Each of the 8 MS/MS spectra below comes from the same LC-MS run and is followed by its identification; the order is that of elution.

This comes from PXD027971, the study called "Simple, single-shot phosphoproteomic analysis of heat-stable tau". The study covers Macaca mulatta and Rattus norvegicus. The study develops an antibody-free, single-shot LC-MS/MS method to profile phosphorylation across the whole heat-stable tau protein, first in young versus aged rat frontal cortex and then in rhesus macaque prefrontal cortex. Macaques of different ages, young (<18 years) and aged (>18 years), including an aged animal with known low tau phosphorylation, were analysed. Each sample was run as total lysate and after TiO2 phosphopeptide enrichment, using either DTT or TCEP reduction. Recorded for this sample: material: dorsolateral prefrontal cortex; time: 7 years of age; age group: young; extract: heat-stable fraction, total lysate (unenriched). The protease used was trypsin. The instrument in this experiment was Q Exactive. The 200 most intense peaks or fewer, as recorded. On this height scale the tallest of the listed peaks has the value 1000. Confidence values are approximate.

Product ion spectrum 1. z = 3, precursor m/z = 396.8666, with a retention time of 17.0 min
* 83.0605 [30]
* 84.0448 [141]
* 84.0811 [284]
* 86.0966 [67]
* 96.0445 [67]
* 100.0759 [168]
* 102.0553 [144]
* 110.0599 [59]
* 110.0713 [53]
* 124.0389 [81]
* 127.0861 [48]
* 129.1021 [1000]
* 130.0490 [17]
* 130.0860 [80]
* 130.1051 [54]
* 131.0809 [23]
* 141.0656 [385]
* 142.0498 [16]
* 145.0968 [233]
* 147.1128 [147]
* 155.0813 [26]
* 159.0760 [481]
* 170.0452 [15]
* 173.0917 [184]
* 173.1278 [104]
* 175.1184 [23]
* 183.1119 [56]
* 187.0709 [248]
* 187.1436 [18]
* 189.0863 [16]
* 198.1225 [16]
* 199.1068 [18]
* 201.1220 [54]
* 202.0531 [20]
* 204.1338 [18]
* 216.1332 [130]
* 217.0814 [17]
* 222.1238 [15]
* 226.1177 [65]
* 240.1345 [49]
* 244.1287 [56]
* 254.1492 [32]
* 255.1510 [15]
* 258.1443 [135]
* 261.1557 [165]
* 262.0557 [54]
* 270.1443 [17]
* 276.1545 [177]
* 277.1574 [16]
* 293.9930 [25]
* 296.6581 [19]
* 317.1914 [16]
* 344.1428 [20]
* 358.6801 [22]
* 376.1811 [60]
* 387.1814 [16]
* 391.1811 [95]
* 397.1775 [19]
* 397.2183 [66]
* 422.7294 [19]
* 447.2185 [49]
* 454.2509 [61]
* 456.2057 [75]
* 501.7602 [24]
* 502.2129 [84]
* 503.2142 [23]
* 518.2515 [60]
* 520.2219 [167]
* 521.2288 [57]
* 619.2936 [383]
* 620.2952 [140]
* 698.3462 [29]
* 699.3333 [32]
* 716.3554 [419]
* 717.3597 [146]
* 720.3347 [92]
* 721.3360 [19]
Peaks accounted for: 129.1021 -> y1-H2O; 159.0760 -> a2; 716.3554 -> y7; 619.2936 -> y6; 84.0811 -> imm(K-NH3); 187.0709 -> b2; 261.1557 -> y2; 147.1128 -> y1; 717.3597 -> y7 isotope; 102.0553 -> imm(E); 84.0448 -> imm(E-H2O); 620.2952 -> y6 isotope; 130.0860 -> y1-NH3; 456.2057 -> b5-NH3; 376.1811 -> y3; 518.2515 -> y5; 244.1287 -> y2-NH3; 130.1051 -> y1-H2O isotope; 447.2185 -> y4; 699.3333 -> y7-NH3; 698.3462 -> y7-H2O; 501.7602 -> y10(2+); 131.0809 -> y2(2+); 358.6801 -> y7(2+); 422.7294 -> y8(2+); 270.1443 -> int. PTA
Call: GEASKPTAADNK
Confidence in the match: confident
Bonds covered: 9 of 11

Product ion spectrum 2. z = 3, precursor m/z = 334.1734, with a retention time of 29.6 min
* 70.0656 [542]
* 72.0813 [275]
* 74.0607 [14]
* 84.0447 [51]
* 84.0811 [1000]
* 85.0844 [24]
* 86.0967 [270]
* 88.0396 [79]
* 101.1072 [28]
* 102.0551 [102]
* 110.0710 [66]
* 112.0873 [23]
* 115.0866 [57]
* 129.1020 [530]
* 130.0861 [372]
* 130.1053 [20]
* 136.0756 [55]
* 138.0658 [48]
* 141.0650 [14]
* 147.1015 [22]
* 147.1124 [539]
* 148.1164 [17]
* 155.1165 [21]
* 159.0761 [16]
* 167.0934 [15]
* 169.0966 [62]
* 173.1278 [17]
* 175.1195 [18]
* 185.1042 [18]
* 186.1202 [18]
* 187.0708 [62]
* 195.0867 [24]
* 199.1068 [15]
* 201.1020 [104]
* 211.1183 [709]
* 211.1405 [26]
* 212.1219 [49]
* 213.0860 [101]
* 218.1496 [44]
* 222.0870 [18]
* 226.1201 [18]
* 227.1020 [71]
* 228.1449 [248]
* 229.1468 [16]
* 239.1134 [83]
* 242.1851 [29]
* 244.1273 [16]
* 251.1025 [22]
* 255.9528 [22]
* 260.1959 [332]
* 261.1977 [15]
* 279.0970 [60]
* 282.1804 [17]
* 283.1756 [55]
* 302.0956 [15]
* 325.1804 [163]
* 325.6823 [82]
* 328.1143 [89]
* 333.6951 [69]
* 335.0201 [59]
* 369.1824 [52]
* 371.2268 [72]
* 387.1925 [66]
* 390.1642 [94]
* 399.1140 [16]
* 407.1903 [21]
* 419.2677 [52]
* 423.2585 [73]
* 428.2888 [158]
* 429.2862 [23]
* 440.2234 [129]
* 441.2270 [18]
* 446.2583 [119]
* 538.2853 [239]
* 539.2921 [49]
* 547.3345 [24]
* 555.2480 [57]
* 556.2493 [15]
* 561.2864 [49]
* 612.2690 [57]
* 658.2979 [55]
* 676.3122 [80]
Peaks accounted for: 84.0811 -> imm(K-NH3); 211.1183 -> b2-NH3; 70.0656 -> imm(P); 147.1124 -> y1; 129.1020 -> y1-H2O; 130.0861 -> y1-NH3; 260.1959 -> y2; 86.0967 -> imm(L/I); 228.1449 -> b2; 440.2234 -> b4; 446.2583 -> y4; 102.0551 -> imm(E); 213.0860 -> int. PD; 328.1143 -> int. PDD; 676.3122 -> y6; 88.0396 -> imm(D); 371.2268 -> y3-H2O; 187.0708 -> int. GE; 612.2690 -> b6; 555.2480 -> b5; 658.2979 -> y6-H2O; 84.0447 -> imm(E-H2O); 561.2864 -> y5; 212.1219 -> b2-NH3 isotope; 242.1851 -> y2-H2O; 101.1072 -> imm(K); 85.0844 -> imm(K-NH3) isotope; 112.0873 -> imm(R-NH3); 130.1053 -> y1-H2O isotope; 186.1202 -> y3-H2O(2+); 441.2270 -> b4 isotope; 148.1164 -> y1 isotope; 159.0761 -> int. GE-CO; 229.1468 -> b2 isotope; 556.2493 -> b5 isotope; 302.0956 -> int. DGE; 261.1977 -> y2 isotope; 74.0607 -> y1(2+)
Call: ARPDDGELK
Confidence in the match: confident
Bonds covered: 7 of 8

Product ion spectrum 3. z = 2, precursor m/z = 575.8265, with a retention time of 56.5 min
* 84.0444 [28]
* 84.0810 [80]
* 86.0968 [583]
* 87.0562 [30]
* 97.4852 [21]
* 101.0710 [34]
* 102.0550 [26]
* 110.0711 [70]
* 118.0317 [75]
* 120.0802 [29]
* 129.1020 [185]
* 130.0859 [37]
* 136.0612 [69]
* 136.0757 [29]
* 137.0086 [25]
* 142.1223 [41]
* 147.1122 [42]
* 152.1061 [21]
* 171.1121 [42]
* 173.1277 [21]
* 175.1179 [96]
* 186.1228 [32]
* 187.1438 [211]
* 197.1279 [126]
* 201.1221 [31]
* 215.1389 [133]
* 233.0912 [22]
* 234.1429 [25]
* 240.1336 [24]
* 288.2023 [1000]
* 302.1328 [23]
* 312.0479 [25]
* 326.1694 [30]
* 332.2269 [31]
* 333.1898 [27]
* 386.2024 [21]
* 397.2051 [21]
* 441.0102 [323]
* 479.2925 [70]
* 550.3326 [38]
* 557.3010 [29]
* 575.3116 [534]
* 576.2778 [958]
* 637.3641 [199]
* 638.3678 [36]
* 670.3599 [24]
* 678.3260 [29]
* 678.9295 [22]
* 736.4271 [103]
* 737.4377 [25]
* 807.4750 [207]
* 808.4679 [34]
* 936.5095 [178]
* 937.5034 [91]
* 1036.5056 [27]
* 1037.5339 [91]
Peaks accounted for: 86.0968 -> imm(L/I); 187.1438 -> a2; 807.4750 -> y8; 637.3641 -> y6; 129.1020 -> y1-H2O; 936.5095 -> y9; 215.1389 -> b2; 197.1279 -> b2-H2O; 736.4271 -> y7; 84.0810 -> imm(K-NH3); 479.2925 -> y4; 147.1122 -> y1; 171.1121 -> int. AV; 550.3326 -> y5; 130.0859 -> y1-NH3; 638.3678 -> y6 isotope; 186.1228 -> int. GK; 332.2269 -> y3; 326.1694 -> b3-H2O; 120.0802 -> imm(F); 84.0444 -> imm(E-H2O); 333.1898 -> int. FGK; 102.0550 -> imm(E); 302.1328 -> int. TEA; 397.2051 -> b4-H2O
Call: LTEAVSAFGKK
Confidence in the match: confident
Bonds covered: 8 of 10

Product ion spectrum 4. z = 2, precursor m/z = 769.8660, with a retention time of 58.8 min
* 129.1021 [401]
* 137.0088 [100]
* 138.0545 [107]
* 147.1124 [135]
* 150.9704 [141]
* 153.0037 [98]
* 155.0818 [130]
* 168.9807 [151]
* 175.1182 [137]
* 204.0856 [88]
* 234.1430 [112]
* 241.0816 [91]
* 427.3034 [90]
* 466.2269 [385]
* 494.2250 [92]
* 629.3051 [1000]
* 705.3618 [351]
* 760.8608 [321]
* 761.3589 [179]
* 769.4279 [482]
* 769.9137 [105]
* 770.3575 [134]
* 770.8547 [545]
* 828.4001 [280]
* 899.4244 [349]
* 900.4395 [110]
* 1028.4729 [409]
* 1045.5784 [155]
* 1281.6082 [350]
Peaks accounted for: 629.3051 -> y5; 1028.4729 -> y9; 1281.6082 -> y12; 899.4244 -> y8; 760.8608 -> prec-H2O(2+); 828.4001 -> y7; 761.3589 -> prec-H2O(2+) isotope; 175.1182 -> y1; 155.0818 -> int. GP; 494.2250 -> b5-NH3; 241.0816 -> b2-NH3
Call: QEGPVEAAQPPMER
Confidence in the match: probable
Bonds covered: 6 of 13

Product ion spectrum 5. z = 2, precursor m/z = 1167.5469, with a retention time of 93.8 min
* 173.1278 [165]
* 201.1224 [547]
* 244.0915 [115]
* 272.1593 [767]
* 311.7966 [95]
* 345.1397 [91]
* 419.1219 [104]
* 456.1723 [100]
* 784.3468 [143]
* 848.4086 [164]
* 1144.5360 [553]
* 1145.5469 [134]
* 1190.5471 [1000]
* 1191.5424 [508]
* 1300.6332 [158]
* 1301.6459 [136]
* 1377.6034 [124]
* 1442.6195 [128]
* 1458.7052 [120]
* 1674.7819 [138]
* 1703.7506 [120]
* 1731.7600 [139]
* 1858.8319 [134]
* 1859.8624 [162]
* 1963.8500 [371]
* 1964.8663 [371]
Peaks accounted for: 1190.5471 -> b11; 272.1593 -> b3; 1144.5360 -> y11; 201.1224 -> b2; 1191.5424 -> b11 isotope; 1963.8500 -> y18; 1964.8663 -> y18 isotope; 173.1278 -> a2; 1300.6332 -> y12; 1674.7819 -> y16; 1301.6459 -> y12 isotope; 1858.8319 -> b18; 1145.5469 -> y11 isotope; 1458.7052 -> y14; 244.0915 -> int. QD; 419.1219 -> int. C[+57.0215]EE; 345.1397 -> int. DQT
Call: SLAVC[+57.0215]EESSARPGGESLQDQTL
Confidence in the match: probable
Bonds covered: 8 of 21 | Protein match: cAMP regulated phosphoprotein 21 (ARPP21, H9FP02) | Organism: Macaca mulatta

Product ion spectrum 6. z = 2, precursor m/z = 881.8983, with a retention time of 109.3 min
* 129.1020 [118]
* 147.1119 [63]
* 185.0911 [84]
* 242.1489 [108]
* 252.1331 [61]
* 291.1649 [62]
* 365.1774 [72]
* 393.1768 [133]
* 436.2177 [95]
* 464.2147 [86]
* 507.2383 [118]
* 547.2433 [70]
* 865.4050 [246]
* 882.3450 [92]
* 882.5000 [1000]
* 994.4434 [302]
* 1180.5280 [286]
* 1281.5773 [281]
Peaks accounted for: 994.4434 -> y9; 1180.5280 -> y10; 1281.5773 -> y11; 865.4050 -> y8; 393.1768 -> b4-H2O; 129.1020 -> y1-H2O; 507.2383 -> y5; 464.2147 -> b5-H2O; 185.0911 -> int. PS; 147.1119 -> y1; 291.1649 -> y3
Call: EPSPATWEATWSEGSK
Confidence in the match: probable
Bonds covered: 7 of 15

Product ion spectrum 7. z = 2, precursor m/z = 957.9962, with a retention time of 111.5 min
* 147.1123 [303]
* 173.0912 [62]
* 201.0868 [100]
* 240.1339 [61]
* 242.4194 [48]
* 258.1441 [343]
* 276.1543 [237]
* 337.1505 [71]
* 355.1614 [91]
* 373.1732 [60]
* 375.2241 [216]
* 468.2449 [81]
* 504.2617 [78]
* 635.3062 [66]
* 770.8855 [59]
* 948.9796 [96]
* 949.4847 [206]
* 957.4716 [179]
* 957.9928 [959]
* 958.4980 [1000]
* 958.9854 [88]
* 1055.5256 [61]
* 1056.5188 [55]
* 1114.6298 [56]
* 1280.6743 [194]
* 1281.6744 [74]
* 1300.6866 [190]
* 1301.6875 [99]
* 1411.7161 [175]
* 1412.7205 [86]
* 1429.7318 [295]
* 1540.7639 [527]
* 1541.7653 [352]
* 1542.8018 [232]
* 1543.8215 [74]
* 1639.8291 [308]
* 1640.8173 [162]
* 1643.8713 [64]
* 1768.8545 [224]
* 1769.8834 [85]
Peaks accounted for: 958.4980 -> prec(2+) isotope; 957.9928 -> prec(2+); 1540.7639 -> b14; 1541.7653 -> b14 isotope; 258.1441 -> y2-H2O; 1639.8291 -> b15; 147.1123 -> y1; 1429.7318 -> y12; 276.1543 -> y2; 1542.8018 -> y13; 1768.8545 -> b16; 375.2241 -> y3; 949.4847 -> prec-NH3(2+); 1280.6743 -> b12; 1300.6866 -> y11; 1411.7161 -> b13; 201.0868 -> b2; 1301.6875 -> y11 isotope; 948.9796 -> prec-H2O(2+); 355.1614 -> b4-H2O; 1412.7205 -> b13 isotope; 468.2449 -> b5-H2O; 504.2617 -> y4; 1281.6744 -> b12 isotope; 635.3062 -> y5; 1643.8713 -> y14; 173.0912 -> a2; 373.1732 -> b4; 770.8855 -> b14(2+); 1114.6298 -> y9
Call: EAATLEGERPLLMEVEK
Confidence in the match: confident
Bonds covered: 11 of 16

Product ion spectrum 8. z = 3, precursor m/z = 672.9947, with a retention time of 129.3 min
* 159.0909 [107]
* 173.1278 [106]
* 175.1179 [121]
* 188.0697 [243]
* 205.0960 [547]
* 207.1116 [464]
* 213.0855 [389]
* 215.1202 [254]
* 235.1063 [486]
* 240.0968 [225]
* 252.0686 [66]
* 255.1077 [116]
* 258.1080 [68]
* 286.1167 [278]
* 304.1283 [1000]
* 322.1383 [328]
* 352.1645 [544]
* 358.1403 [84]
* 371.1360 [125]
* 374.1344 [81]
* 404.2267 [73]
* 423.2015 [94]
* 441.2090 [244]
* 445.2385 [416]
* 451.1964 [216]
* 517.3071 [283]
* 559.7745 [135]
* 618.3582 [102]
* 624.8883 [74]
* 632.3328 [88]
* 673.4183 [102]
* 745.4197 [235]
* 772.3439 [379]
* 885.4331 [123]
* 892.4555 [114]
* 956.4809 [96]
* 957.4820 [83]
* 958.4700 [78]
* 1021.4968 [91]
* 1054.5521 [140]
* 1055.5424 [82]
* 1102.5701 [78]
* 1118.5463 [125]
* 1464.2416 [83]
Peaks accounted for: 517.3071 -> y5; 745.4197 -> y7; 1054.5521 -> y10-CH4SO; 559.7745 -> y10(2+); 1118.5463 -> y10; 175.1179 -> y1; 255.1077 -> b3-H2O; 892.4555 -> y8; 1021.4968 -> y9; 632.3328 -> y6; 404.2267 -> y4
Call: NGTVMAPDLPEM[+15.9949]LDLAGTR
Confidence in the match: probable
Bonds covered: 8 of 18